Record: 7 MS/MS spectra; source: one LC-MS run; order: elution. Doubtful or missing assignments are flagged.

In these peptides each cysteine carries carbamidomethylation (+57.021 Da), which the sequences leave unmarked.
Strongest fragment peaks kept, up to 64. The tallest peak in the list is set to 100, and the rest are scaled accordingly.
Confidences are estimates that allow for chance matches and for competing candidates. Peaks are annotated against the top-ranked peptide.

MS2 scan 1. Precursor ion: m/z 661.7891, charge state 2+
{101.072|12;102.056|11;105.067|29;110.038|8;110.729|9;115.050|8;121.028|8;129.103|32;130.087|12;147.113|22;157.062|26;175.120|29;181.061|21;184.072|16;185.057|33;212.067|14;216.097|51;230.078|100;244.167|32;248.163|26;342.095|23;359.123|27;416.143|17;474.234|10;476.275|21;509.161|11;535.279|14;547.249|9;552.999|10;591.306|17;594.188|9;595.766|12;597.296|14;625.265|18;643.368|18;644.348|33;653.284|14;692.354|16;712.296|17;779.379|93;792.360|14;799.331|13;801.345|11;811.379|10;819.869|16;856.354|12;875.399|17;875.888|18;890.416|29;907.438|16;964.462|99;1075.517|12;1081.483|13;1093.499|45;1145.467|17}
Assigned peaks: immonium Q (101.072), immonium E (102.056), y(1)-H2O (129.103), y(1)-NH3 (130.087), y(1) (147.113), b(2)-H2O (212.067), internal QS (216.097), b(2) (230.078), y(2) (248.163), b(3)-NH3 (342.095), b(3) (359.123), b(4) (416.143), y(4) (476.275), y(10)++ (547.249), y(5) (591.306), y(11)-H2O++ (595.766), p-NH3++ (653.284), y(6) (692.354), y(7) (779.379), y(8)-NH3 (890.416), y(8) (907.438), y(9) (964.462), y(10) (1093.499)
Possible sequences:
- NN[+0.9840]EGQSTDDITK | tentative
- N[+0.9840]NEGQSTDDITK | tentative
The peaks do not settle the modification site.

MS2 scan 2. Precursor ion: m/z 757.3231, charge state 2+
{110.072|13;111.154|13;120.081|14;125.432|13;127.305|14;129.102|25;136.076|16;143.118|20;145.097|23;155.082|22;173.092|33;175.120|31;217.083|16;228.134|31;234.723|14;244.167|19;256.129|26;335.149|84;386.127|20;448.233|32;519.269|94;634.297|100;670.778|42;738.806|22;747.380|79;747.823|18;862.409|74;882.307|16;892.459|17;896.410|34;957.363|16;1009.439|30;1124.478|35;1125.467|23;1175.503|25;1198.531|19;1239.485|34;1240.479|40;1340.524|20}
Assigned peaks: a(2) (145.097), b(2)-H2O (155.082), b(2) (173.092), y(1) (175.120), internal TD (217.083), b(3)-H2O (256.129), y(2) (335.149), y(3) (448.233), y(4) (519.269), y(5) (634.297), y(11)++ (670.778), y(6) (747.380), p-H2O++ (747.823), y(7) (862.409), y(8) (1009.439), y(9) (1124.478), y(10)-CH4SO (1175.503), y(10) (1239.485), y(10) isotope (1240.479), y(11) (1340.524)
Possible sequences:
- ATTDDM[+15.9949]DLDAICR as its M+1 isotope | firm
Residues the ladder does not order: A1-T2

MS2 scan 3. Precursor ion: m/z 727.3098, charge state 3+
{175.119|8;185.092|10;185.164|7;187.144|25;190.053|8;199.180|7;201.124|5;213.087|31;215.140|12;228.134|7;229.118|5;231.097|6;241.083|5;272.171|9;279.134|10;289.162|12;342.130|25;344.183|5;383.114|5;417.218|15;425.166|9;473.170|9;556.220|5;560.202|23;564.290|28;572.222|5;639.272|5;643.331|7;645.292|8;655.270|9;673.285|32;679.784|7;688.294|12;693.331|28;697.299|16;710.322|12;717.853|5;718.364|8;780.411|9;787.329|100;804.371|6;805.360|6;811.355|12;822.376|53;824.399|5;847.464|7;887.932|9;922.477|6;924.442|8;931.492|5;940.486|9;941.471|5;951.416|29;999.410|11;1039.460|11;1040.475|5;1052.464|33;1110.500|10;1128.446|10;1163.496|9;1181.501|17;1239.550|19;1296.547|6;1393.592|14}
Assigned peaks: y(1) (175.119), internal PD-CO (185.092), internal SI (201.124), internal PD (213.087), internal IN (228.134), internal DL (229.118), internal ET (231.097), y(2) (289.162), internal PDE (342.130), y(3) (417.218), b(4) (473.170), b(5) (560.202), y(4) (564.290), internal PDETE (572.222), a(6) (645.292), b(6)-H2O (655.270), b(6) (673.285), y(11)-H2O++ (688.294), y(5) (693.331), y(11)++ (697.299), b(7) (787.329), y(6)-H2O (804.371), y(6) (822.376), y(7) (951.416), b(9) (999.410), y(8) (1052.464), b(10) (1128.446), y(9)-H2O (1163.496), y(9) (1181.501), y(11) (1393.592)
Possible sequences:
- M[+15.9949]DLD[-18.0106]SINPDETEEEFQNR | tentative
- M[+15.9949]D[-18.0106]LDSINPDETEEEFQNR | tentative
- M[+15.9949]DLDS[-18.0106]INPDETEEEFQNR | speculative
The peaks do not settle the modification site.

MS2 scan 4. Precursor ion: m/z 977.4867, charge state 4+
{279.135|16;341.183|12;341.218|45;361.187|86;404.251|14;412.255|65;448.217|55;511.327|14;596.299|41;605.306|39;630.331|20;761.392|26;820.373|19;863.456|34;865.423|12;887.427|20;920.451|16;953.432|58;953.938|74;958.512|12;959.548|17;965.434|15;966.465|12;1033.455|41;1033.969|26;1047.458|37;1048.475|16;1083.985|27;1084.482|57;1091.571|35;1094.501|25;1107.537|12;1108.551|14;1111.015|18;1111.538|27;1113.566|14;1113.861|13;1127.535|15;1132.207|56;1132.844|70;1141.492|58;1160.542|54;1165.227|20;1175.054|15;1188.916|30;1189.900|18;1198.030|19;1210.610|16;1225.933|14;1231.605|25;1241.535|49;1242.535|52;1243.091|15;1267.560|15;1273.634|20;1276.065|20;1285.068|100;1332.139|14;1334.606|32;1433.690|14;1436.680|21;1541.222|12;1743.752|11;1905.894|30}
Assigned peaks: b(3) (341.218), b(4) (412.255), y(4) (448.217), b(5) (511.327), y(8) (965.434), y(31)+++ (1132.207), y(32)+++ (1165.227), y(33)+++ (1188.916), y(34)+++ (1231.605), y(10) (1241.535), y(10) isotope (1242.535), y(23)++ (1332.139), y(15) (1743.752)
Possible sequences:
- VIQAVGGSIQSTTSDIKPEHLGTCALFEEM[+15.9949]QIGSER as its M+2 isotope | good
Residues the ladder does not order: V1-I2, G6-T13, S14-L21, G22-L26, F27-E28, E29-I32, G33-R36

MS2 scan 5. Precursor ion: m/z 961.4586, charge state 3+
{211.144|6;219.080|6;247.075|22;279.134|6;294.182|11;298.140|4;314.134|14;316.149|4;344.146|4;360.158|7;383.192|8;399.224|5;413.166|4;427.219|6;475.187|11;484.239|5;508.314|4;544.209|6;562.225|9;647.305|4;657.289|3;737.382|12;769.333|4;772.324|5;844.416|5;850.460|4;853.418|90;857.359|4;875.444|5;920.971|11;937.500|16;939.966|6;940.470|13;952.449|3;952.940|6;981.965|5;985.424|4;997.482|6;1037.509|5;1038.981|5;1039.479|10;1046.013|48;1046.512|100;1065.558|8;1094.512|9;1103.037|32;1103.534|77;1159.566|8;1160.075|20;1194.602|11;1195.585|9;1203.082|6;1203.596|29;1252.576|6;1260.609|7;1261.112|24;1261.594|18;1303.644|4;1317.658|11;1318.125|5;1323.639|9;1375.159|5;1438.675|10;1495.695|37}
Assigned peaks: a(2) (219.080), b(2) (247.075), internal LDS-H2O (298.140), internal LDS (316.149), internal DLD (344.146), b(3) (360.158), b(4) (475.187), b(5)-H2O (544.209), b(5) (562.225), b(6)-H2O (657.289), b(7)-NH3 (772.324), y(14)++ (875.444), y(15)++ (939.966), y(15)++ isotope (940.470), y(16)++ (997.482), y(17)-NH3++ (1037.509), y(17)++ (1046.013), y(17)++ isotope (1046.512), y(18)-NH3++ (1094.512), y(18)++ (1103.037), y(18)++ isotope (1103.534), y(19)++ (1159.566), y(19)++ isotope (1160.075), y(20)++ (1203.082), y(21)++ (1260.609), y(21)++ isotope (1261.112)
Possible sequences:
- MDLDSINPDETEEEFQNRVNSIRK as its M+3 isotope | fair
- MDLDSIN[+0.9840]PDETEEEFQNRVNSIRK as its M+2 isotope | speculative
Deamidation and a 13C precursor both add about 1 Da.

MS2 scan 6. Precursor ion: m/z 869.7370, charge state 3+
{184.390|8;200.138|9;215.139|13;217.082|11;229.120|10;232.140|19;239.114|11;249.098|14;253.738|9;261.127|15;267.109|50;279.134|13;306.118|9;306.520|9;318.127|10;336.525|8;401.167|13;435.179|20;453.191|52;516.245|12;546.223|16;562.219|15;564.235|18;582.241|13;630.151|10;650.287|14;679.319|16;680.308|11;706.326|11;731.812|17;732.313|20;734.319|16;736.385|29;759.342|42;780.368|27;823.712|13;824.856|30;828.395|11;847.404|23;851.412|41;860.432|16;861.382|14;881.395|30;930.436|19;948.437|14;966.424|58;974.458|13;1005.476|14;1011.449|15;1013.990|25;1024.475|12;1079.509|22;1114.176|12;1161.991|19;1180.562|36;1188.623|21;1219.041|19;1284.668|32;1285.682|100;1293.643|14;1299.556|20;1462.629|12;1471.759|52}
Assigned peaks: y(2) (232.140), y(11)++ (650.287), y(12)++ (731.812), b(7) (732.313), y(6) (759.342), y(13)++ (824.856), y(14)++ (881.395), y(16)++ (1011.449), y(8) (1024.475), y(19)++ (1161.991), y(11) (1299.556), y(12) (1462.629)
Possible sequences:
- VAIGDEM[+15.9949]ILWYSGMQHPDWEGR as its M+1 isotope | good
Residues the ladder does not order: V1-I3, G4-E6, S12-M14, Q15-H16, P17-E20, G21-R22

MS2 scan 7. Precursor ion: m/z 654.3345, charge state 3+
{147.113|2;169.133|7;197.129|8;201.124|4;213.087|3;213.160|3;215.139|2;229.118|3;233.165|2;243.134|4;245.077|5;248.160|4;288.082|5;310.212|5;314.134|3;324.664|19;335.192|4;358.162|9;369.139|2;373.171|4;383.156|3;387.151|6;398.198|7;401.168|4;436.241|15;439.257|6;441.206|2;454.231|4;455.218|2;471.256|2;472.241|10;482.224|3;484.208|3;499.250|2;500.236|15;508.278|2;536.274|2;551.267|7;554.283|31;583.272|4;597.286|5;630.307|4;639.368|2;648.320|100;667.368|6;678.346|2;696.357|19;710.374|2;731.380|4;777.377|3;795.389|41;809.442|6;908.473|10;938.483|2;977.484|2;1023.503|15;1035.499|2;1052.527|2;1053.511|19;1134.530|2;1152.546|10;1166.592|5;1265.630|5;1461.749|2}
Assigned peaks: y(1) (147.113), internal PV-CO (169.133), internal PV (197.129), internal DI-CO (201.124), internal PD (213.087), internal VL (213.160), internal LE-CO (215.139), internal DI (229.118), internal LE (243.134), internal ED (245.077), y(2) (248.160), internal GN[+0.9840]D (288.082), internal IPV (310.212), internal PDT (314.134), y(6)++ (324.664), y(3) (335.192), internal LED (358.162), b(4)-H2O (369.139), b(4) (387.151), y(7)++ (398.198), internal GN[+0.9840]DI (401.168), y(4) (436.241), internal PVLE (439.257), a(5) (472.241), b(5)-H2O (482.224), b(5) (500.236), y(5) (551.267), internal PVLED (554.283), b(6) (597.286), y(6)-H2O (630.307), y(6) (648.320), internal PVLEDL (667.368), b(7)-H2O (678.346), b(7) (696.357), y(13)++ (731.380), y(7)-H2O (777.377), y(7) (795.389), b(8) (809.442), y(8) (908.473), b(9) (938.483), y(9) (1023.503), b(10)-H2O (1035.499), b(10) (1053.511), y(10)-H2O (1134.530), y(10) (1152.546), b(11) (1166.592), y(11) (1265.630), y(13) (1461.749)
Possible sequences:
- VGN[+0.9840]DIPVLEDLFPDTSTK | good
Residues the ladder does not order: V1-D4

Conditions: Taxon: Saccharomyces cerevisiae. FLAG-tagged Xrn1 interactome affinity purified from yeast, separated by SDS-PAGE, in-gel trypsin digestion, LC-MS/MS on Q Exactive. The sample: treatment: anti-FLAG pull-down (bait Xrn1-FLAG); extract: SDS-PAGE in-gel tryptic digest. Proteins were digested with trypsin. Instrument: Q Exactive, HCD.